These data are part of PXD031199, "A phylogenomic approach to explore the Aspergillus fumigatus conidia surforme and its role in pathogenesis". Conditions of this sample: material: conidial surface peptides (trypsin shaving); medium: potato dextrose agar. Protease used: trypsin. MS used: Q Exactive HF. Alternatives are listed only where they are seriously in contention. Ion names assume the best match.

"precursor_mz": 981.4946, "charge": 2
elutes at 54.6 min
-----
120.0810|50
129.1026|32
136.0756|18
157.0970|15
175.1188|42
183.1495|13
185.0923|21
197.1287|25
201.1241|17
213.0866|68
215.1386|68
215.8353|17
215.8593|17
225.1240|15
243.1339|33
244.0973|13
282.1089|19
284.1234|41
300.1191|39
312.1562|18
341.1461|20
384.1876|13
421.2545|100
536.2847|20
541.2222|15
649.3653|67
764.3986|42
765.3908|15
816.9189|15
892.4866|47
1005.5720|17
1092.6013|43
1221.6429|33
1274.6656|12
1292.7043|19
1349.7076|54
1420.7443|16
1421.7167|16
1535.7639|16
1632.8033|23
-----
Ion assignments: 175.12 y1+ | 421.25 y3+ | 536.28 y4+ | 649.37 y5+ | 764.40 y6+ | 892.49 y7+ | 1005.57 y8+ | 1092.60 y9+ | 1221.64 y10+ | 1349.71 y12+ | 1420.74 y13+ | 1535.76 y14+ | 1632.80 y15+ | 816.92 y15++ | 243.13 b2+ | 1274.67 y11-H2O+ | 225.12 b2-H2O+ | 312.16 b3-H2O+ | 215.14 a2+ | 157.10 int SP-CO | 185.09 int SP | 201.12 int LS | 213.09 int PD | 282.11 int SPD-H2O | 284.12 int PDA | 300.12 int SPD | 341.15 int PDAG | 541.22 int PDAGAE | 120.08 imm(F)
First choice: ELSPDAGAESIKDLDFVR, high
Modified residues: none
Error: +0.2 ppm
Share of listed intensity explained: 83%
Backbone bonds with an ion: 14 of 17
Residues whose order the peaks leave open: E1-L2, G7-A8, F16-V17